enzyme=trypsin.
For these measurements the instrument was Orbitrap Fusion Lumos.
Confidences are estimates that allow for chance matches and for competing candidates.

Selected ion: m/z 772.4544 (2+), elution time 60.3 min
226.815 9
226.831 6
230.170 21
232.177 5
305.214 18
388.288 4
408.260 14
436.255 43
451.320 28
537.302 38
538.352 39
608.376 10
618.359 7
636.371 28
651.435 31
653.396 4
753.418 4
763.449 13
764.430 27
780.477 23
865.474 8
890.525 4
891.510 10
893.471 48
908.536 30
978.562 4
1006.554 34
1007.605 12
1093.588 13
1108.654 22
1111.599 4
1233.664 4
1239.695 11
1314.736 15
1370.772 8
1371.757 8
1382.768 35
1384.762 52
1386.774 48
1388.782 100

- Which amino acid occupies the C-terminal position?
  That is lysine (K).

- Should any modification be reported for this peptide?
  Yes, modified as follows: a TMTpro tag on the N-terminus and a TMTpro tag on K8.

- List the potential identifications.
  [+304.2071]-MTVQELSK[+304.2071] (99%)

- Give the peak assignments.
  {"whole tag": 305.21, "a1": 408.26, "b1": 436.26, "y1": 451.32, "b2": 537.30, "y2": 538.35, "a3": 608.38, "b3-H2O": 618.36, "b3": 636.37, "y3": 651.44, "p-H2O^2": 763.45, "b4": 764.43, "y4": 780.48, "a5": 865.47, "y5-H2O": 890.53, "y5-NH3": 891.51, "b5": 893.47, "y5": 908.54, "a6": 978.56, "b6": 1006.55, "y6": 1007.61, "b7": 1093.59, "y7": 1108.65}